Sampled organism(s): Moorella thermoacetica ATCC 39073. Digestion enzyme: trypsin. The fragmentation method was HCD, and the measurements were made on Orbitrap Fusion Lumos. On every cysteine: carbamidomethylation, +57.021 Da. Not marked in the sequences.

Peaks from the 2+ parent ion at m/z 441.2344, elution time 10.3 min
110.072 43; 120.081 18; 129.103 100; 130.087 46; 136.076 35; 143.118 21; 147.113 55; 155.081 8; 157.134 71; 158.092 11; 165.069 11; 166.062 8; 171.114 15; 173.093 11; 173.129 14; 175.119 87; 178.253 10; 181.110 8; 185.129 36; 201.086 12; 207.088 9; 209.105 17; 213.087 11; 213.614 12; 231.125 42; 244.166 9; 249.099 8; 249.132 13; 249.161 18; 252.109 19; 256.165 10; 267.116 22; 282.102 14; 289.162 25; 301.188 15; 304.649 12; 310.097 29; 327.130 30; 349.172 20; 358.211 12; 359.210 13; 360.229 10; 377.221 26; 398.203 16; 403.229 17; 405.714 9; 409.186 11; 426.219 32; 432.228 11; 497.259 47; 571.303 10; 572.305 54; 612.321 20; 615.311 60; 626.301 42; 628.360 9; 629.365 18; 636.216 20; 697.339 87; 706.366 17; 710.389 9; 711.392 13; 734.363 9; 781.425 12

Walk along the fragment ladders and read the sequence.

Precursor: m/z 441.2344; charge: 2+; neutral mass: 880.454 Da.

y ladder as read from the C-terminus, with water plus a proton (19.018) as the base:
y1 175.119: +156.101 = R
y ion 289.162: +114.043 = a mass that would fit N, or G + G
y ion 426.219: +137.057 = H
y ion 497.259: +71.040 = A
y ion 626.301: +129.042 = E
y ion 697.339: +71.038 = A
From the last y ion to the intact peptide (MH+): 184.12 = a gap, perhaps A + L/I

b ladder, read from the N-terminal end, beginning with a proton (1.007):
b2 185.129: +184.122 = a gap, perhaps A + L/I
b3 256.165: +71.036 = A

These steps get as far as [184.122]AEAH[114.043]R, leaving the gaps open.

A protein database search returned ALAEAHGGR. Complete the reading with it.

184.122 Da is AL, whose residues add up to 184.121.
114.043 Da is GG, whose residues add up to 114.043.
The peptide's calculated mass is 880.452 Da.

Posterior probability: 0.99
Explained peaks: y1 175.119; y3 289.162; y4 426.219; y4^2+ 213.614; y5 497.259; y5^2+ 249.132; y6 626.301; y7 697.339; y7^2+ 349.172; y8^2+ 405.714; b2 185.129; b3 256.165; y1-17 158.092; y6-18^2+ 304.649; a2 157.134; precursor-18^2+ 432.228; int. HGG 252.109; int. AEAH 409.186; imm H 110.072